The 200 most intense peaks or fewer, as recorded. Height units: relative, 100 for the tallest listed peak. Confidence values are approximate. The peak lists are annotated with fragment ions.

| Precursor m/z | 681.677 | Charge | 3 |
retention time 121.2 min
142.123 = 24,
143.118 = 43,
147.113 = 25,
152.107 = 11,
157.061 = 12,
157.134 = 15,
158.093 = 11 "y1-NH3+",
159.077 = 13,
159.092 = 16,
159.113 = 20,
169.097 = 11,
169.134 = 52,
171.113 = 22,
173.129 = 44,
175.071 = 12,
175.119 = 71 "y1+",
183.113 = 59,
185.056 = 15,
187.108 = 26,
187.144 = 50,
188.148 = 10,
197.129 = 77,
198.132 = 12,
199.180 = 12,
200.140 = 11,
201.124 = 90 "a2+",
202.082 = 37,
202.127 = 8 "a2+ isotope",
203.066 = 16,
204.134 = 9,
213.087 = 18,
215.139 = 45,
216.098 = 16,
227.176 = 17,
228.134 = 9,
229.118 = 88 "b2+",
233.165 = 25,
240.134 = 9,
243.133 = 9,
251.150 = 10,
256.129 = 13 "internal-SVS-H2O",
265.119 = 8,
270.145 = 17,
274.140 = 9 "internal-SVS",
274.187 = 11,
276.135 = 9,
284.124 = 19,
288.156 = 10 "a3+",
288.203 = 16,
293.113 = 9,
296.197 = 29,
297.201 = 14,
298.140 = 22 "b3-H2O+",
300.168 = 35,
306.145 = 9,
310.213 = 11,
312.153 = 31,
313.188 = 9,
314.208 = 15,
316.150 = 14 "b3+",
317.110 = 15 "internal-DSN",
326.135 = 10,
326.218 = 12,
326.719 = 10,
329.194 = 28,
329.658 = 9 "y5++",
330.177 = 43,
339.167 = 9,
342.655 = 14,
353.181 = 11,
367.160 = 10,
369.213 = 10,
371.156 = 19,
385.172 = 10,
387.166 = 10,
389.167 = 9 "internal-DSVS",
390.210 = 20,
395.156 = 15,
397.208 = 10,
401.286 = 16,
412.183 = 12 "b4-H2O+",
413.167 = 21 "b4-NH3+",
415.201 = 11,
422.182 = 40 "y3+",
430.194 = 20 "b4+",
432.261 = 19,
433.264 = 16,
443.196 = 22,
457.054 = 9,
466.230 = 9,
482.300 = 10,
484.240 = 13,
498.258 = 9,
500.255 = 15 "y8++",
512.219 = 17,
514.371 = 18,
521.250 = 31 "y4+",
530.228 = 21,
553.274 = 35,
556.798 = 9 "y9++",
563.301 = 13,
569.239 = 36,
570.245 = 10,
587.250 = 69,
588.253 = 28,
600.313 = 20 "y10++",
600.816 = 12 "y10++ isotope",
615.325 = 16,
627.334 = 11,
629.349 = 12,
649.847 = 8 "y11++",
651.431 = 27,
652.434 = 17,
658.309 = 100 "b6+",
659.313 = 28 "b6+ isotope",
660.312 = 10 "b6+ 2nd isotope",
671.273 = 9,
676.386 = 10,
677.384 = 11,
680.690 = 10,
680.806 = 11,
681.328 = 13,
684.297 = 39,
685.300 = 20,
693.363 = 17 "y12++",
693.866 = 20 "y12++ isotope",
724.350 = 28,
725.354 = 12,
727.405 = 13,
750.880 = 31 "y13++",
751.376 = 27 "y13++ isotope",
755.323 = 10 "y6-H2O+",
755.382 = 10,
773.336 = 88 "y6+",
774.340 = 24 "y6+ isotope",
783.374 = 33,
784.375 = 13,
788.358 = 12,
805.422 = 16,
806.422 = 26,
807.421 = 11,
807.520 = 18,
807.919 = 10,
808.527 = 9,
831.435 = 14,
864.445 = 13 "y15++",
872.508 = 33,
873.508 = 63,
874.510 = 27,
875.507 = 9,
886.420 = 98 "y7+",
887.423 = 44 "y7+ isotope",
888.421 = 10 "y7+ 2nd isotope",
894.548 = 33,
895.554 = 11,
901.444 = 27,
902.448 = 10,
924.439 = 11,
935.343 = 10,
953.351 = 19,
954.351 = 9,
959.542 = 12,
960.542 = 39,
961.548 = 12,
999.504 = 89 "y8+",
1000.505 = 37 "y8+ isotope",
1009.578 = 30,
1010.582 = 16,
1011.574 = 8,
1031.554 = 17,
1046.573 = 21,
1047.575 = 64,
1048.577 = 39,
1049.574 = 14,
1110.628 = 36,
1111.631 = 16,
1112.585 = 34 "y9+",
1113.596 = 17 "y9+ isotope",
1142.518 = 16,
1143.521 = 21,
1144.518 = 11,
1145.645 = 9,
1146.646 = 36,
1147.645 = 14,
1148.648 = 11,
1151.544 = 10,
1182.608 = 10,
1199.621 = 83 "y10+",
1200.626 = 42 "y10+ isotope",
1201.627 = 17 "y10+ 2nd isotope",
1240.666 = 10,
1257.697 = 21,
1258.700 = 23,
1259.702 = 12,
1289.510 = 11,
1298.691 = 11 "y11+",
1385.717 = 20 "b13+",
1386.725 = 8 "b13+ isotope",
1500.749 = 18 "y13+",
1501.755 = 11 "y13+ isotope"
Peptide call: LDSNLDSVSLLLDHVC[Carbamidomethyl]SR
Estimated confidence: high, 99%
Formula: C85H143N25O31S
Share of listed intensity explained: 34%
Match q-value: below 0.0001
Observed mass: 2042.009 Da
Order taken from the database: L1-D2, C16-S17
Probable co-eluting peptide: LTVSSPVLMWVK [z=2] - y1+ 147.113, b2+ 215.139, b3+ 314.208, y3+ 432.261, y4+ 563.301, y5+ 676.386, y7+ 872.508, y8+ 959.542, y9+ 1046.573, y10+ 1145.645

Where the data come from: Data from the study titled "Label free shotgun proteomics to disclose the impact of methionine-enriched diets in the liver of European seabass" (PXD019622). The analysed material came from Dicentrarchus labrax. Sample details: material: liver; time: 85 days of feeding. Protease: trypsin. The mass spectrometer used for acquisition was Q Exactive.